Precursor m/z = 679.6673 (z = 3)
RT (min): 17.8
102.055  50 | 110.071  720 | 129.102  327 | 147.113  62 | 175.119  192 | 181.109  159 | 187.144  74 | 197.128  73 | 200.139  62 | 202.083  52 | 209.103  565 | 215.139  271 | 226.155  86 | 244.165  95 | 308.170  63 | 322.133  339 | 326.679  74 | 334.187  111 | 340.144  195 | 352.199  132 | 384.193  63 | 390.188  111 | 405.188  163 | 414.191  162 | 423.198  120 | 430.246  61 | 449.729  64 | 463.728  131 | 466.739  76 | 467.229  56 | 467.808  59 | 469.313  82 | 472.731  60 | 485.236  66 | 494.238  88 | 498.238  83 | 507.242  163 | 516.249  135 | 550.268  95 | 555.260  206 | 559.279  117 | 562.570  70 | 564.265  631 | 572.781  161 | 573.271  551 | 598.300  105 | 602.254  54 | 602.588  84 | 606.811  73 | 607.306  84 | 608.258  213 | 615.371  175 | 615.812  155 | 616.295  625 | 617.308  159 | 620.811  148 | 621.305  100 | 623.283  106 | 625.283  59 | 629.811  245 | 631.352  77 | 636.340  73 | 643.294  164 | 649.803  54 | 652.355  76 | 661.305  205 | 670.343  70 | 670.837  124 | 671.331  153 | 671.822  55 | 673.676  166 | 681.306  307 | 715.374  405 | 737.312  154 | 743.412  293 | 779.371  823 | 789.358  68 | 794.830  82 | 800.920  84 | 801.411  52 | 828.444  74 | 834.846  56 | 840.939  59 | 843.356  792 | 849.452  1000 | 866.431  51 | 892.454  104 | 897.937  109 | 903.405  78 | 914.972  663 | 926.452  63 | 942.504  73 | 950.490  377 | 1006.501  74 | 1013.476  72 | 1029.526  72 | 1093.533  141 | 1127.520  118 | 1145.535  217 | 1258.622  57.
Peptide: EIGHSHPSVSNIVGEM(+15.99)TAR (prob. 99%)
Calculated mass: 2035.9745 Da
Mass error: +2.7 ppm
Backbone bonds with an ion: 10 of 18
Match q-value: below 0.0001
Source protein: Transcriptional regulator, MarR family with acetyltransferase activity (Amuc_0834, B2UQD2)
Species: Akkermansia muciniphila
Ion assignments: y7 at 779.371; immonium H at 110.071; b11-H2O²⁺ at 564.265; b11²⁺ at 573.271; y7-CH4SO at 715.374; a2 at 215.139; b12²⁺ at 629.811; b11 at 1145.535; b6 at 661.305; y1 at 175.119; b6-H2O at 643.294; b10-H2O²⁺ at 507.242; b8-H2O²⁺ at 414.191; b12-H2O²⁺ at 620.811; y10 at 1093.533; b10²⁺ at 516.249; b9-H2O²⁺ at 463.728; b13-NH3²⁺ at 670.837; b8²⁺ at 423.198; b11-H2O at 1127.520; y7²⁺ at 390.188; y17²⁺ at 897.937; y5 at 623.283; y8 at 892.454; b12-NH3²⁺ at 621.305; y4 at 494.238; y9 at 1006.501; y9-CH4SO at 942.504; y10-CH4SO at 1029.526; b10-H2O at 1013.476; b13-H2O²⁺ at 670.343; internal-PSVSN at 485.236; internal-IGH at 308.170; b9-H2O at 926.452; b9²⁺ at 472.731; b12 at 1258.622; a1 at 102.055

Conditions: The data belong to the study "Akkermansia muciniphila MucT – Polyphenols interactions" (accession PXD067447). Species: Akkermansia muciniphila ATCC BAA-835. The sample: strain: MucT (ATCC BAA-835); material: cells; medium: basal medium; treatment: vehicle control; time: 21 h. The proteins had been digested by trypsin. Spectra were recorded on Orbitrap Exploris 480 using HCD fragmentation.